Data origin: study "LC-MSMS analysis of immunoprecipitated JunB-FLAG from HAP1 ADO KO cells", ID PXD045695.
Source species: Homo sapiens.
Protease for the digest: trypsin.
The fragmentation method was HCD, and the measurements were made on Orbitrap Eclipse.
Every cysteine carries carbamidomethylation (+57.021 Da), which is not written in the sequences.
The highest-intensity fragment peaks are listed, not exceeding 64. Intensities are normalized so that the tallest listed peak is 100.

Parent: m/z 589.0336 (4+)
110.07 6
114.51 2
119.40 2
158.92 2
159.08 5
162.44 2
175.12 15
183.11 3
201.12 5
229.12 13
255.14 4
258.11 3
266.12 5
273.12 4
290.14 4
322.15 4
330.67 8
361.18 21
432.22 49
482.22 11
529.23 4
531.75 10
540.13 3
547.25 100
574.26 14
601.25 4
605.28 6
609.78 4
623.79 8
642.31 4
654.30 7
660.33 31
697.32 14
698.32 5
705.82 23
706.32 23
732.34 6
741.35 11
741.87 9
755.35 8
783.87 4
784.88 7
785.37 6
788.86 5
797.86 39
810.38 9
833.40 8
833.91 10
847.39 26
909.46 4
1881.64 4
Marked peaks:
ion	m/z
y1 +R	175.12
y2 +D	290.14
y3 +A	361.18
y4 +A	432.22
y5 +D	547.25
y6 +L	660.33
y6^2	330.67
b3 +SPH	322.15
b6 +QGF	654.30
b11^2	574.26
b12^2 +V	623.79
b13^2 +F	697.32
b16^2 +SGG	797.86
b17^2 +V	847.39
y2-NH3	273.12
y6-H2O	642.31
b16-H2O^2	788.86
internal LD-CO	201.12
internal LD	229.12
internal DAA	258.11
internal HQ	266.12
imm. H	110.07
Likeliest peptide: SPHQGFMPGAHVFSGGVLDAADR
Confidence: 0.99
Next best: nothing close
Chemical formula: C103H153N31O31S | Share of listed intensity explained: 66% | Cleavages seen: 12 of 22 | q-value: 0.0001 | Protein: Acyl-coenzyme A diphosphatase NUDT19 (NUDT19, A8MXV4) | Position in protein: 50-72 | Protein's organism: Homo sapiens